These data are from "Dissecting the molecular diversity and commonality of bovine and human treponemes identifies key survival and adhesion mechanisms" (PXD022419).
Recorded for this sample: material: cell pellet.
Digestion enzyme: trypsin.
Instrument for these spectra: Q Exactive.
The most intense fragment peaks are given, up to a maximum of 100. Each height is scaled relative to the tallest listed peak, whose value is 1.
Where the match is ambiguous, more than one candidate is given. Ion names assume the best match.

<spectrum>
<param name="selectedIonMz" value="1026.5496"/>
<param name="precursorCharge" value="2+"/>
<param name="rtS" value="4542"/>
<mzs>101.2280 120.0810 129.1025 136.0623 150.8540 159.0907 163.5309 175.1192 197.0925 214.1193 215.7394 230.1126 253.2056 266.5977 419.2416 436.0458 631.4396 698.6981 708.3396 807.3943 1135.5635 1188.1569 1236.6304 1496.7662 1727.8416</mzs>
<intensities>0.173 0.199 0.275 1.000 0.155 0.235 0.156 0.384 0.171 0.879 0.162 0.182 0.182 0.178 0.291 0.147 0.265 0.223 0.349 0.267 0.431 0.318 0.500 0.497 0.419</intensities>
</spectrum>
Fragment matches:
- y(1) +R, 175.1192
- y(3) +ML, 419.2416
- y(6) +SSD, 708.3396
- y(7) +V, 807.3943
- y(10) +SQI, 1135.5635
- y(11) +T, 1236.6304
- y(13) +FL, 1496.7662
- b(2) +VN, 214.1193
- b(2)-NH3, 197.0925
- int. TGA, 230.1126
- imm F, 120.0810
Peptide call: VNLTGAFLTSQIVSSDMLR, probability 90%
Elemental formula: C89H150N24O29S
Calculated monoisotopic mass: 2051.0721 Da
Precursor error: +6.1 ppm
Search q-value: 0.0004
Neutral mass: 2051.085 Da
Order not shown by the fragments: V1-N2, L3-A6, F7-L8, S10-I12, S14-D16, M17-L18